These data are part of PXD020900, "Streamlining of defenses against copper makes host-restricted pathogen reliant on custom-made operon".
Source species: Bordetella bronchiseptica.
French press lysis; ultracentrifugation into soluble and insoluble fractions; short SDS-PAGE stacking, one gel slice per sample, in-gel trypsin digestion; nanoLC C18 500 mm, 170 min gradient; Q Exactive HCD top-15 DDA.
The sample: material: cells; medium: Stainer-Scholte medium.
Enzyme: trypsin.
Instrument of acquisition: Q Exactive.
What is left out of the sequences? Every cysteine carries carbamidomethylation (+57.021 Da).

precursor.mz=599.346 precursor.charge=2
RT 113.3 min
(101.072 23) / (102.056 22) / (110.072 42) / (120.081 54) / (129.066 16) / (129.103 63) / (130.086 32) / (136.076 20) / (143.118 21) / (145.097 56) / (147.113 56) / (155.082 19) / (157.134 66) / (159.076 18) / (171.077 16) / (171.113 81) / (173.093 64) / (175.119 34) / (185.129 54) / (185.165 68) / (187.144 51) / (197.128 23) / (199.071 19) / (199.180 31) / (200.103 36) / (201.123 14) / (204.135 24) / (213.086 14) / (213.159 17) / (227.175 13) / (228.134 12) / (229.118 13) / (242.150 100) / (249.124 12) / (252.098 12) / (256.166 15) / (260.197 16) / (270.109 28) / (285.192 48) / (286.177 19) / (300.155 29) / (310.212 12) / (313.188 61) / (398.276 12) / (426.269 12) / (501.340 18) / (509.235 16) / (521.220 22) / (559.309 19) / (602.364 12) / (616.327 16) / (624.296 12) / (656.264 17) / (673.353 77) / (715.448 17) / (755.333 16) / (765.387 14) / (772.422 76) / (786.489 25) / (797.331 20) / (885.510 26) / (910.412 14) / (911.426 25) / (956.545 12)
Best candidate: LGAAIVGGPDTVK
Confidence: 99%
Elemental formula: C53H92N14O17
Monoisotopic mass: 1196.6765 Da
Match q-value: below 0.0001
Species: Bordetella bronchiseptica
Measured neutral mass: 1196.677 Da
Order taken from the database: L1-G2, P9-V12
Fragment assignments:
129.103  y1-H2O
130.086  y1-NH3
143.118  a2
147.113  y1
171.113  b2
200.103  int(GAA)
242.150  b3
256.166  int(AAI)
270.109  int(GPD)
285.192  a4
300.155  y6-NH3^2+
313.188  b4
398.276  a5
426.269  b5
559.309  y5
616.327  y6
673.353  y7
772.422  y8
885.510  y9
956.545  y10